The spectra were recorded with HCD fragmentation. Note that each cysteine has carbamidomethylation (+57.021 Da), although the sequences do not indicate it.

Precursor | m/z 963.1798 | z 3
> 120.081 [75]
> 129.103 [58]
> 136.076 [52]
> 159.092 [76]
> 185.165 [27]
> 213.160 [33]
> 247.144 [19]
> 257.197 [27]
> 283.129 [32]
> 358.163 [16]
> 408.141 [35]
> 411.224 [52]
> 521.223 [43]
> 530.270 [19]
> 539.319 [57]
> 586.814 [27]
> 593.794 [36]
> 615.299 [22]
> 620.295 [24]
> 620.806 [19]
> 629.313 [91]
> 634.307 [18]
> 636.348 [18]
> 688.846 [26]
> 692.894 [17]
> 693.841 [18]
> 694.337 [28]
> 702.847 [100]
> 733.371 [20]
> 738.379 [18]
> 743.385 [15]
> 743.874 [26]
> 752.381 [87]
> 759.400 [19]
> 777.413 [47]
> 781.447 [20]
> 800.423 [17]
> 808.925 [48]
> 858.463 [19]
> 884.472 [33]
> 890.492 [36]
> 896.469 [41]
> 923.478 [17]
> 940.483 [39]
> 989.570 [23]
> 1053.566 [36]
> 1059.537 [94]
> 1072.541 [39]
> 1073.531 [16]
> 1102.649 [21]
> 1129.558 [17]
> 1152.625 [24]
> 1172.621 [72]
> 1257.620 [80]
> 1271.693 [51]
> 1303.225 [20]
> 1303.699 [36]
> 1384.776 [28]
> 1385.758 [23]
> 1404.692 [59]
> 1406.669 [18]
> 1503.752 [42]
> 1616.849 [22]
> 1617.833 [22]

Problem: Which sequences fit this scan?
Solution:
1. GAWSNVLRGMGGAFVLVLYDEIKKYT - 0.99

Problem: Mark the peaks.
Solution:
120.081  imm F
136.076  imm Y
159.092  imm W
185.165  VL-CO internal
213.160  VL internal
247.144  FV internal
257.197  KK internal
283.129  y2
358.163  DEI internal
408.141  YDE internal
411.224  y3
521.223  LYDE internal
530.270  y8 2+
539.319  y4
586.814  y9 2+
593.794  b12 2+
620.806  b13-NH3 2+
629.313  b13 2+
636.348  y10 2+
692.894  y11 2+
693.841  b14-H2O 2+
694.337  b14-NH3 2+
702.847  b14 2+
743.385  b15-H2O 2+
743.874  b15-NH3 2+
752.381  b15 2+
781.447  y6
808.925  b16 2+
858.463  b17 2+
884.472  b8
896.469  y7
923.478  b9-H2O
1059.537  y8
1072.541  b10
1129.558  b11
1172.621  y9
1257.620  b13
1271.693  y10
1384.776  y11
1404.692  b14
1503.752  b15
1616.849  b16